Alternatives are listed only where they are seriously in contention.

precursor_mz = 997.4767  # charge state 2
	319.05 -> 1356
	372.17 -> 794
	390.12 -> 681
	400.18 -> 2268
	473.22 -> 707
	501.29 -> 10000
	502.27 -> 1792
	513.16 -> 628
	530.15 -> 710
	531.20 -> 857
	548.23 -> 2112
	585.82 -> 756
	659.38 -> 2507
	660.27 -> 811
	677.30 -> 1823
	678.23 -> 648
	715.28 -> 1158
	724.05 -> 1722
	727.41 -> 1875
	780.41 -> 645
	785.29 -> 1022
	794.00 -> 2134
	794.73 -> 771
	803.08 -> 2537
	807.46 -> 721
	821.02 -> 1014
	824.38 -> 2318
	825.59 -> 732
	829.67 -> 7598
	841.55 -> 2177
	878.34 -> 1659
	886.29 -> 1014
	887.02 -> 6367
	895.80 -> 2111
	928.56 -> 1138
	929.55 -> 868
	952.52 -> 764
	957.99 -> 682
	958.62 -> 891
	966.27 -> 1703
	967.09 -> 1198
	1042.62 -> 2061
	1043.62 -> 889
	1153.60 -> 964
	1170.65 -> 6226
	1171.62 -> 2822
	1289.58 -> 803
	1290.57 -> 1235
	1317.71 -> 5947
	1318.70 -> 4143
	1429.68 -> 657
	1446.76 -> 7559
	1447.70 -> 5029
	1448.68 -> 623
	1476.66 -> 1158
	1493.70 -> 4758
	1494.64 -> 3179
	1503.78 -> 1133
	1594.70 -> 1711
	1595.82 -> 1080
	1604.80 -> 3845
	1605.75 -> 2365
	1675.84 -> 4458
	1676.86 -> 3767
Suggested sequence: [TMT6plex]-GITPENSNQFEGTANW
Posterior probability: 99%
Calculated mass: 1992.9380 Da
Backbone bonds with an ion: 12 of 15
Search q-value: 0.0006
Measured neutral mass: 1992.939 Da
Fragment assignments:
319.05  y2
390.12  y3
548.23  y5
677.30  y6
824.38  y7
952.52  y8
1493.70  y13
1594.70  y14
400.18  b2
501.29  b3
727.41  b5
841.55  b6
928.56  b7
1042.62  b8
1170.65  b9
1317.71  b10
1446.76  b11
1503.78  b12
1604.80  b13
1675.84  b14
473.22  y4-H2O
530.15  y5-H2O
531.20  y5-NH3
659.38  y6-H2O
807.46  y7-NH3
1476.66  y13-NH3
1429.68  b11-NH3
1153.60  y10 or b9-NH3
502.27  b3 iso1
678.23  y6 iso1
929.55  b7 iso1
1043.62  b8 iso1
1171.62  b9 iso1
1318.70  b10 iso1
1447.70  b11 iso1
1494.64  y13 iso1
1595.82  y14 iso1
1605.75  b13 iso1
1676.86  b14 iso1

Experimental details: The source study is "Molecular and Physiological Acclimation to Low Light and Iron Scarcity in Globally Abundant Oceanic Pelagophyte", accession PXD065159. The sample originates from Pelagomonas calceolata. Sample conditions: strain: CCMP1756; material: cells; medium: Aquil synthetic seawater; mixed conditions: iron replete, deplete and resupply at high and low light, day and night, plus pooled reference; fraction: 4. Digestion enzyme: trypsin. Peptides were fragmented with CID and the spectra were recorded on LTQ Orbitrap Velos. The fragment scans are low resolution (about ±0.5 m/z).